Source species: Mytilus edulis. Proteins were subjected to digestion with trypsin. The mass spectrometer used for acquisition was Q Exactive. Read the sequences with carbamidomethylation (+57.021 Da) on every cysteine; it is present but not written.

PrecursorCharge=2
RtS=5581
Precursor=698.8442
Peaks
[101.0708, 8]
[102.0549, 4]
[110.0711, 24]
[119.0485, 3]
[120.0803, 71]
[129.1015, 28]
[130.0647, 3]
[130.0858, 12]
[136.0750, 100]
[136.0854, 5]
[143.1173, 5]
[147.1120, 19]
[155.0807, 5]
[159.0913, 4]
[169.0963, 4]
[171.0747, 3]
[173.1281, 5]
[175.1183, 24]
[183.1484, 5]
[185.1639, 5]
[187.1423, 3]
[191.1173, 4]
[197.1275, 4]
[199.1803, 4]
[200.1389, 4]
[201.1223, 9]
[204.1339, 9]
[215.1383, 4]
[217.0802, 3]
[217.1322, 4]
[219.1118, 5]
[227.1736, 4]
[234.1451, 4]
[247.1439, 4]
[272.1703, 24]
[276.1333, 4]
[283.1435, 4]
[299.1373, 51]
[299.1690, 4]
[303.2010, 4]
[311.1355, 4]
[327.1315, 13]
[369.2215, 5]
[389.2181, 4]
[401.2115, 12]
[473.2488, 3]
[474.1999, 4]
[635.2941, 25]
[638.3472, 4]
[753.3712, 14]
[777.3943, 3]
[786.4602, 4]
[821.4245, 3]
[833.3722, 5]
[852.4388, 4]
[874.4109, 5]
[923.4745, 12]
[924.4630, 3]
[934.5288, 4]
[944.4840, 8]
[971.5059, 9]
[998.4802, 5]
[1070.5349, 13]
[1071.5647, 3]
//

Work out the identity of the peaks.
{"147.1120": "y(1)", "204.1339": "y(2)", "303.2010": "y(3)", "638.3472": "y(6)", "753.3712": "y(7)", "852.4388": "y(8)", "923.4745": "y(9)", "1070.5349": "y(10)", "327.1315": "b(2)", "474.1999": "b(3)", "129.1015": "y(1)-H2O", "130.0858": "y(1)-NH3", "299.1373": "a(2)", "191.1173": "internal FA-CO", "217.0802": "internal DT", "219.1118": "internal FA", "283.1435": "internal YF-CO", "311.1355": "internal YF", "120.0803": "imm(F)", "136.0750": "imm(Y)"}

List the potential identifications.
YYFAVDTAYVGK, probability 99%

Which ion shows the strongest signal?
The peak at m/z 136.0750 is imm(Y): the immonium ion of tyrosine.

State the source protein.
Protein YIF1 (MEDL_17996, A0A8S3REC8), residues 102 to 113.